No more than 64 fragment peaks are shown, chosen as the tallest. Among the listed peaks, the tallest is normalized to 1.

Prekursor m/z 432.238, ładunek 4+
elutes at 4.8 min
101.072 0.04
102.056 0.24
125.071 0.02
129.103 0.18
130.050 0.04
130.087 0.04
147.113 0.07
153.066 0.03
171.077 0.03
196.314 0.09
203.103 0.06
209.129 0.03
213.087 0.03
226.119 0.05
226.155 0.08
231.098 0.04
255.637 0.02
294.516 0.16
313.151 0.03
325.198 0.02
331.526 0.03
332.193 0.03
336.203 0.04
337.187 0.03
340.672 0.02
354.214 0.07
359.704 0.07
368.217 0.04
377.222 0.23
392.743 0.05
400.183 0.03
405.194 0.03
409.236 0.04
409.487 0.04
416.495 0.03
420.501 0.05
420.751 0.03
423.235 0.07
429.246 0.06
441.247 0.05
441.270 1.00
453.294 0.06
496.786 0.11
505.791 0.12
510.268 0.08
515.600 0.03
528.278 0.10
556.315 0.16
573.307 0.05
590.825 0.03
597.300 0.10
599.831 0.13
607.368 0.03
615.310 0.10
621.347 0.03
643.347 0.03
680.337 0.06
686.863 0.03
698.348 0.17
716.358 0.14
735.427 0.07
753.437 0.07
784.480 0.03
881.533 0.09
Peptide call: KPQSSSTEPARKPGQK - 99%
Modified residues: none | Chemical formula: C72H124N24O25 | Calculated mass: 1724.9169 Da | Intensity explained: 78% | Backbone bonds with an ion: 11 of 15 | Source protein: Hepatoma-derived growth factor-related protein 2 (HDGFL2, Q7Z4V5) | Protein's organism: Homo sapiens | Neutral mass: 1724.923 Da | Order not fixed by the main ion series: K1-P2, A10-K12, G14-Q15
Matched peaks: 441.270 (y8^2); 102.056 (immonium E); 129.103 (y1-18); 698.348 (b7-18); 556.315 (y10^2); 294.516 (y8^3); 716.358 (b7); 599.831 (y11^2); 505.791 (y9^2); 496.786 (y9-18^2); 528.278 (b5); 615.310 (b6); 597.300 (b6-18); 881.533 (y8); 226.155 (b2); 510.268 (b5-18); 354.214 (b3); 423.235 (b4-18); 147.113 (y1); 429.246 (y4); 453.294 (PARK internal); 203.103 (TE-28 internal); 441.247 (b4); 392.743 (y7^2); 226.119 (PQ internal); 130.087 (y1-17); 101.072 (immonium Q); 336.203 (b3-18); 231.098 (TE internal); 643.347 (y12^2); 313.151 (PQS internal); 209.129 (b2-17); 784.480 (y7); 590.825 (y11-18^2); 686.863 (y13^2); 400.183 (PQSS internal); 337.187 (b3-17); 607.368 (PARKPG internal); 213.087 (TE-18 internal); 332.193 (y3); 255.637 (b5-18^2); 325.198 (PAR internal)

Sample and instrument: Taxonomy: Homo sapiens. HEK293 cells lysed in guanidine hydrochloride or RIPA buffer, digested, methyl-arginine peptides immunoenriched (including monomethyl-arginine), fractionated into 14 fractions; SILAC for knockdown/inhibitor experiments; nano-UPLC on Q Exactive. Recorded for this sample: strain: HEK293; material: cells; fraction: 09. enzyme=trypsin. Fragmentation was done with HCD.